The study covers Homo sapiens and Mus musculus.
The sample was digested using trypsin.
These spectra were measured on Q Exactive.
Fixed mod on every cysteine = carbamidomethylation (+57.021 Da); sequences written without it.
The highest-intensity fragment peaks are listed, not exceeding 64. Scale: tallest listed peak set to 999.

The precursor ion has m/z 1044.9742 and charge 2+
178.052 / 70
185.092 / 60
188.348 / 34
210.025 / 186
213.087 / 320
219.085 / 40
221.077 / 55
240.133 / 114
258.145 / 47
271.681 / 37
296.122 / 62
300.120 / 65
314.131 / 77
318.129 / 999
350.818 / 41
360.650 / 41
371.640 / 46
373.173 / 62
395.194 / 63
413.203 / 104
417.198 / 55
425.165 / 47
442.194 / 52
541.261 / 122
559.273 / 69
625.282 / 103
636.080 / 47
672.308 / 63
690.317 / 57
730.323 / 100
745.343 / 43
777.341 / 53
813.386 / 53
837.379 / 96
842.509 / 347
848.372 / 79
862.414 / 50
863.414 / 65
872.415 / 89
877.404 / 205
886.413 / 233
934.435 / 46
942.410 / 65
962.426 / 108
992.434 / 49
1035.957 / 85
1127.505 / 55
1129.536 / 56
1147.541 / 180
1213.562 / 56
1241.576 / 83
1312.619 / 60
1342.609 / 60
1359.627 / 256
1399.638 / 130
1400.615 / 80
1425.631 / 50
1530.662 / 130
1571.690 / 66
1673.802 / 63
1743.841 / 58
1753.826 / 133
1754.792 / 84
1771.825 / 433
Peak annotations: int PD-28 = 185.092, int PD = 213.087, y2 = 221.077, b2-18 = 240.133, b2 = 258.145, y3-18 = 300.120, y3 = 318.129, b3 = 373.173, int PDTV = 413.203, y4 = 417.198, int PDPD = 425.165, b4-18 = 442.194, b5-18 = 541.261, b5 = 559.273, int PDPDTV = 625.282, b6-18 = 672.308, b6 = 690.317, y7 = 730.323, b7 = 777.341, b8 = 848.372, b17-18^2+ = 877.404, b17^2+ = 886.413, a9 = 934.435, y9 = 942.410, b9 = 962.426, b19^2+ = 992.434, prec-18^2+ = 1035.957, y11 = 1127.505, b11-18 = 1129.536, b11 = 1147.541, y12 = 1241.576, y13 = 1312.619, b13-17 = 1342.609, b13 = 1359.627, y14 = 1399.638, y15 = 1530.662, b15 = 1571.690, b17-18 = 1753.826, b17-17 = 1754.792, b17 = 1771.825
Candidate sequences:
- EKDSVMSANGKPDPDTVPDS | 99%
Modifications: none; Calculated mass: 2087.9317 Da; Share of listed intensity explained: 74%; Backbone bonds with an ion: 14 of 19; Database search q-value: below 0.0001; Protein match: Large ribosomal subunit protein uL10m (MRPL10, Q7Z7H8); Organism: Homo sapiens